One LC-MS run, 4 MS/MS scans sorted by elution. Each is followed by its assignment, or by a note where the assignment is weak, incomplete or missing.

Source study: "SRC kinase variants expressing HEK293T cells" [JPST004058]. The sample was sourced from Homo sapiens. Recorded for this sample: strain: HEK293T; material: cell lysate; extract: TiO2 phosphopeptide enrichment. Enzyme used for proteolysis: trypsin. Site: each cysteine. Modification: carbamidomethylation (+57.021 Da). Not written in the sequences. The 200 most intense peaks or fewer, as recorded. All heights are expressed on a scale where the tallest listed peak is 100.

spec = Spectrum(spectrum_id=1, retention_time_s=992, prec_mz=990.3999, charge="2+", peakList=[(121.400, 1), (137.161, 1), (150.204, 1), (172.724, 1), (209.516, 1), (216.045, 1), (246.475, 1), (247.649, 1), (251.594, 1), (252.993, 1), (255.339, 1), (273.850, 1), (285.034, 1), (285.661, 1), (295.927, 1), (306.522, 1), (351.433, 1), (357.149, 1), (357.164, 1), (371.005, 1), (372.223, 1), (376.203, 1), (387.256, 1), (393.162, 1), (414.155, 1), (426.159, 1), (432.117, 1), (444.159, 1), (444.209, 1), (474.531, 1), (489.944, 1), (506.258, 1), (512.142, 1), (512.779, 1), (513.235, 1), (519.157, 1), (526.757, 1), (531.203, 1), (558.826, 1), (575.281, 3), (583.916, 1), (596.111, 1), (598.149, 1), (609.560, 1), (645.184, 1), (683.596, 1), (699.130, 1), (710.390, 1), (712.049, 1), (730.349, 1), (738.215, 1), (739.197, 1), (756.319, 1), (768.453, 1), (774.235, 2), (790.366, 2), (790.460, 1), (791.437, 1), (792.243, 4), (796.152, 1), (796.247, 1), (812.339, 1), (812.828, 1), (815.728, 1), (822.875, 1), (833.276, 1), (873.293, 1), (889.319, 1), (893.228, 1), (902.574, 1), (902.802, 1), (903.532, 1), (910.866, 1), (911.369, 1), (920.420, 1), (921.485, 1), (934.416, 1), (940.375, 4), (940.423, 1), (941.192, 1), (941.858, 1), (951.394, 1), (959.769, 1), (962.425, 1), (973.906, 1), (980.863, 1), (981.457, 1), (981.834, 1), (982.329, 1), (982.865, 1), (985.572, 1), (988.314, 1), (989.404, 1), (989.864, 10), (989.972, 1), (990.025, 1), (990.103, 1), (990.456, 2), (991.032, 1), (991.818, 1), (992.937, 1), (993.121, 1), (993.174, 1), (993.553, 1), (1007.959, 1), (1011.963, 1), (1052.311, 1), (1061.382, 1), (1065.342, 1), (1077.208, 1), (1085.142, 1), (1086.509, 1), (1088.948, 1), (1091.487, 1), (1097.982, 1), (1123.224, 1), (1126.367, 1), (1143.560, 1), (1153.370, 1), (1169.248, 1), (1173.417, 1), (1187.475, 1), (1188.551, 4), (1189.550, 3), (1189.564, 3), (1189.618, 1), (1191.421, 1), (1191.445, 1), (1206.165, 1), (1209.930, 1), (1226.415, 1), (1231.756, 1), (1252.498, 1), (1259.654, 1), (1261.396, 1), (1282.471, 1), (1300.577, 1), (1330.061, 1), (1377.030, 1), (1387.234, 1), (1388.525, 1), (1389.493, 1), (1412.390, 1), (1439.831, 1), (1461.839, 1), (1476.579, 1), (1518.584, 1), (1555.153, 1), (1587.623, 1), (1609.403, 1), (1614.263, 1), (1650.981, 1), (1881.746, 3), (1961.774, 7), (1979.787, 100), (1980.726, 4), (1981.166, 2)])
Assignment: ASSESSY(+79.97)PTAESQAEAER (50%)
Identified fragments:
- prec, 1979.79
- y11, 1188.55
- b7, 792.24
- y5, 575.28
- y11 isotope, 1189.55
- b7-H2O, 774.24
- y7, 790.37
- b6-H2O, 531.20
- y14-H2O, 1587.62
- b10, 1061.38
- y13, 1518.58
- y10, 1091.49
- b14, 1476.58

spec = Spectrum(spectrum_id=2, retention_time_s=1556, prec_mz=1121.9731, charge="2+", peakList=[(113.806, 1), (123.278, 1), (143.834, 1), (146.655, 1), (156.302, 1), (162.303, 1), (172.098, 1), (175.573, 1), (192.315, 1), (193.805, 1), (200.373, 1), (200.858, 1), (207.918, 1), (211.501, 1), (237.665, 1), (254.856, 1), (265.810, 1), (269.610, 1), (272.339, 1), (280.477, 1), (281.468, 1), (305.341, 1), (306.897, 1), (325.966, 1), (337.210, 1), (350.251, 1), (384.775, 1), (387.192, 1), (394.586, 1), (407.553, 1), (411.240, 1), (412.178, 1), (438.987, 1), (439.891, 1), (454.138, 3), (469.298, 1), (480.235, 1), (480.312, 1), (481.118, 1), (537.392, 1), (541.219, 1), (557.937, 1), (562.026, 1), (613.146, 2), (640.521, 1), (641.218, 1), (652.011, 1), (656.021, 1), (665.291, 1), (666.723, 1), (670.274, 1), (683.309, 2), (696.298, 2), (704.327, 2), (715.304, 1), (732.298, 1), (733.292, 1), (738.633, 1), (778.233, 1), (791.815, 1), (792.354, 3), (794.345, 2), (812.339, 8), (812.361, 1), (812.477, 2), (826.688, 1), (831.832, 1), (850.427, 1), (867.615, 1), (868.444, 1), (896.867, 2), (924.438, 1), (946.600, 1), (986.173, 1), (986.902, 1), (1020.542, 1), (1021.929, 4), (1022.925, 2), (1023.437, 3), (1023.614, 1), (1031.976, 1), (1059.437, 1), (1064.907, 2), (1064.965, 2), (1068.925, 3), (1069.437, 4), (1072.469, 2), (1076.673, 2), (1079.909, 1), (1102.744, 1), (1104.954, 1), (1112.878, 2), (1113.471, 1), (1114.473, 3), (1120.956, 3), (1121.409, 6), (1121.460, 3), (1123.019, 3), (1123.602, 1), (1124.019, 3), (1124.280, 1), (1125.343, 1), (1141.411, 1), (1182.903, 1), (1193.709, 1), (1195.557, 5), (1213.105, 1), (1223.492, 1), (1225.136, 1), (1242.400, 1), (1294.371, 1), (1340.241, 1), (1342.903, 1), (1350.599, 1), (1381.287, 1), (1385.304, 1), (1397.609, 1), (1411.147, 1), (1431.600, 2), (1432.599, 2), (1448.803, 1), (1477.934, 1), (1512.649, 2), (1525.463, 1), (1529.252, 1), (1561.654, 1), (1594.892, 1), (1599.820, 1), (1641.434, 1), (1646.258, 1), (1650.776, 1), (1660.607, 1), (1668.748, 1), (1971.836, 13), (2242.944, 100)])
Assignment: EAAPDAGAEPITADSDPAY(+79.97)SSK (40%) or EAAPDAGAEPITADSDPAYS(+79.97)SK (10%) or EAAPDAGAEPITADSDPAYSS(+79.97)K (10%)
Positional isomers that this scan does not fully resolve.
Identified fragments under the best match:
- prec, 2242.94
- y19, 1971.84
- b9, 812.34
- y20++, 1021.93
- b9-H2O, 794.35
- y13, 1431.60
- b8, 683.31
- y13 isotope, 1432.60
- y6, 732.30
- b8-H2O, 665.29
- prec-NH3++, 1113.47

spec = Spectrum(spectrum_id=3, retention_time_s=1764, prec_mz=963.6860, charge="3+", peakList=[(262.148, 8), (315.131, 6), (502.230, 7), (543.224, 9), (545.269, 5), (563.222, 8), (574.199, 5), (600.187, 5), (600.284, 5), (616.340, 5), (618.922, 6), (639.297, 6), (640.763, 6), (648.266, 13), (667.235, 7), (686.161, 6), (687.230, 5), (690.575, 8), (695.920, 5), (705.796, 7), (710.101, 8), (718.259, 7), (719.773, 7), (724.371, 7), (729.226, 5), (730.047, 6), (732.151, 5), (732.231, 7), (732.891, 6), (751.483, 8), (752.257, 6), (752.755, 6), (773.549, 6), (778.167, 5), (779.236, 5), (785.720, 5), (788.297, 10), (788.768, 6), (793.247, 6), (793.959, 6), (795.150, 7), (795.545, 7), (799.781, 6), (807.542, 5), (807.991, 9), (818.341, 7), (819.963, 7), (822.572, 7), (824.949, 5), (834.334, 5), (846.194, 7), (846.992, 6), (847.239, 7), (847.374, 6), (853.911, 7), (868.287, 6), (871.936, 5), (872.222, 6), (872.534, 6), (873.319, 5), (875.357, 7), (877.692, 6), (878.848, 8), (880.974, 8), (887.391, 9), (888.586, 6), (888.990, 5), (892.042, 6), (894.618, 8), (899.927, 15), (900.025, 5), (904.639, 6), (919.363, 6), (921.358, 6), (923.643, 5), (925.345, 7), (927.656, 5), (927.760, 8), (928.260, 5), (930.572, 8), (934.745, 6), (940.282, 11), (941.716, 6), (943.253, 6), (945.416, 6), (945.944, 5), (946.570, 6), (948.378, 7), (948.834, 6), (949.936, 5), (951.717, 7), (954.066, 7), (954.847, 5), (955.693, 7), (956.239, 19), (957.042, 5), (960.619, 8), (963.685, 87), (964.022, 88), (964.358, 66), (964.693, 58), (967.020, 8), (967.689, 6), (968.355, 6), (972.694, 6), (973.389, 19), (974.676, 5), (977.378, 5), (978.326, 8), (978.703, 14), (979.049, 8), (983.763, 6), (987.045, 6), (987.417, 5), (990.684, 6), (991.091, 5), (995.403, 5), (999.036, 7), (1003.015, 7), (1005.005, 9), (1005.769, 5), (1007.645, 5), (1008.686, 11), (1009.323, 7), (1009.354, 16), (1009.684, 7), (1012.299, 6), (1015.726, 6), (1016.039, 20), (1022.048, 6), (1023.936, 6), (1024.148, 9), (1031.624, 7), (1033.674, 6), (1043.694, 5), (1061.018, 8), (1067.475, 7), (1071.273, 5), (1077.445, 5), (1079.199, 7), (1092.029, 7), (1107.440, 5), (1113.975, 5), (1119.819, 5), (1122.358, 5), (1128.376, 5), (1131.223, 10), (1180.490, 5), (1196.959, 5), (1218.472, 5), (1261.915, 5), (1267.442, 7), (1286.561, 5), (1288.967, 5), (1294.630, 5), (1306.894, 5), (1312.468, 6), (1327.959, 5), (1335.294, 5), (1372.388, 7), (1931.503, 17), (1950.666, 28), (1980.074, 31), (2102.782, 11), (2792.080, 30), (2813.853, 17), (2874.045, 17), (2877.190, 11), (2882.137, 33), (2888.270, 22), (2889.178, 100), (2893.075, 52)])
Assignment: SKDY(+79.97)DVY(+79.97)SDNDICSQESEDNFAK (30%) or SKDY(+79.97)DVYSDNDICS(+79.97)QESEDNFAK (10%) or SKDYDVY(+79.97)SDNDICS(+79.97)QESEDNFAK (5%)
Positional isomers that this scan does not fully resolve.
Identified fragments under the best match:
- prec+++ isotope, 964.02
- prec+++, 963.69
- prec+++ 2nd isotope, 964.36
- prec+++ 3rd isotope, 964.69
- b15, 1950.67
- b6, 788.30
- y12-NH3++, 705.80
- y9, 1067.48
- b13++, 868.29
- y16-NH3++, 921.36
- b4, 574.20
- b21-NH3++, 1327.96

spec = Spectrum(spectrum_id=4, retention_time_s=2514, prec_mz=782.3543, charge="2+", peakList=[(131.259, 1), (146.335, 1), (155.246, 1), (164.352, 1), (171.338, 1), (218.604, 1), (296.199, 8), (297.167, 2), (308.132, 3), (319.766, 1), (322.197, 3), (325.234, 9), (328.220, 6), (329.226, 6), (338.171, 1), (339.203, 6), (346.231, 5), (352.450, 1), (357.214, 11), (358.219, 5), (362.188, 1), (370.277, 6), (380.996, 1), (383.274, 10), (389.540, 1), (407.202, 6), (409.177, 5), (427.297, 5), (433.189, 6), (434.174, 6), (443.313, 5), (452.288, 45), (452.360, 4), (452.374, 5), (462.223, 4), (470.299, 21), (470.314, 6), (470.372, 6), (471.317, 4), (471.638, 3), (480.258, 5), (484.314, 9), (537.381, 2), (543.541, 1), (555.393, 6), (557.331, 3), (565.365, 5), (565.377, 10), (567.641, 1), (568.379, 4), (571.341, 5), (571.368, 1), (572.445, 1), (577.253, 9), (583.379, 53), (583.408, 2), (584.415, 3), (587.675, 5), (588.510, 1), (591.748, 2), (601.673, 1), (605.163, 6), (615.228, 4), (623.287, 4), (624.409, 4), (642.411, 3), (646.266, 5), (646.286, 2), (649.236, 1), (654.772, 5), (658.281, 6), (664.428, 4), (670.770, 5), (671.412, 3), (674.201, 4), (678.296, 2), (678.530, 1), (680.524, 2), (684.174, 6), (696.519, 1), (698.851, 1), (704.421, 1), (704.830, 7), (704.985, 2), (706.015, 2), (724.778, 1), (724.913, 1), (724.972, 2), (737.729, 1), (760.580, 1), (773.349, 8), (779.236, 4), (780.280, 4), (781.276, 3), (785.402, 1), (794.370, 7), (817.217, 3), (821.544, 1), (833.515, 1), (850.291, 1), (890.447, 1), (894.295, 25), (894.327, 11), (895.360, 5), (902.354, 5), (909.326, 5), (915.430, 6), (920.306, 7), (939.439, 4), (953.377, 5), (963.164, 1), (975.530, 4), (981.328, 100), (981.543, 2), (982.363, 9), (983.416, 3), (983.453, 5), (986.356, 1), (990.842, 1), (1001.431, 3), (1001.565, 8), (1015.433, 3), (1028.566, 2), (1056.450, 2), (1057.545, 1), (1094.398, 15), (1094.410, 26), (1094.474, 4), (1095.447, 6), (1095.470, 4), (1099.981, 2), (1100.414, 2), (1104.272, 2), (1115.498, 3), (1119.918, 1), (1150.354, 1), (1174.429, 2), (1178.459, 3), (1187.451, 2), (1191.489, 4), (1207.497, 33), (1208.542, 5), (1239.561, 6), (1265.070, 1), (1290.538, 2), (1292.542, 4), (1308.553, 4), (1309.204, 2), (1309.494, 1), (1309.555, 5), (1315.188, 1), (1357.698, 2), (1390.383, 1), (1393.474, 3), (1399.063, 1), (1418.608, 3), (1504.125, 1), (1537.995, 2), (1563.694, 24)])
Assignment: EKVLIT(+79.97)T(+79.97)NVCAR (90%)
Calculated monoisotopic mass: 1562.6929 Da
Identified fragments:
- y7, 981.33
- b5, 583.38
- b4-H2O, 452.29
- y9, 1207.50
- y8, 1094.41
- prec, 1563.69
- b4, 470.30
- b3, 357.21
- b5-H2O, 565.38
- prec-H2O++, 773.35
- b3-H2O, 339.20
- b3 isotope, 358.22